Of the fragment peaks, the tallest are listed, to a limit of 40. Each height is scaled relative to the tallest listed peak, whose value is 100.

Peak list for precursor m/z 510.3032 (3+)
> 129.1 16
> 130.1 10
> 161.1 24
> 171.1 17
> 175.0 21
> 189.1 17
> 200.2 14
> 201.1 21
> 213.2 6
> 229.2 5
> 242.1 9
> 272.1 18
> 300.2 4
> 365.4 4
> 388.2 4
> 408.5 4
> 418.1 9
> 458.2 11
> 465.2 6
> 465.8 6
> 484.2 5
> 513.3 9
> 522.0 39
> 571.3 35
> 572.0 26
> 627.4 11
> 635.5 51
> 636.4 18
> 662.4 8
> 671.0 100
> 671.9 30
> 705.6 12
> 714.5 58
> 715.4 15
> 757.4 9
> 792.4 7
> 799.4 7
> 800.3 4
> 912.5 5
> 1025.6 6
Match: TSAQVLIRFPIQR
Estimated confidence: 99%
Alternatives: none close
Modified residues: none
Elemental formula: C69H117N21O18
Theoretical neutral mass: 1527.8885 Da
Matched intensity: 63%
Backbone bonds with an ion: 9 of 12
Assignments:
- a2, 161.1
- b2-H2O, 171.1
- y1, 175.0
- b2, 189.1
- b3-H2O, 242.1
- b4, 388.2
- y6²⁺, 408.5
- y7²⁺, 465.2
- y4, 513.3
- y8²⁺, 522.0
- y9²⁺, 571.3
- y10²⁺, 635.5
- y11²⁺, 671.0
- y12-H2O²⁺, 705.6
- y12²⁺, 714.5
- y6-NH3, 799.4
- y6-NH3 13C, 800.3
- y7-NH3, 912.5
- y8-NH3, 1025.6

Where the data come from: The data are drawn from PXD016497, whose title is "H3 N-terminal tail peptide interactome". Species: Xenopus laevis. Protease for the digest: trypsin. The measurements used Orbitrap Fusion as the mass spectrometer and HCD for fragmentation. Fragments were measured at unit resolution, so match them within 0.5 m/z.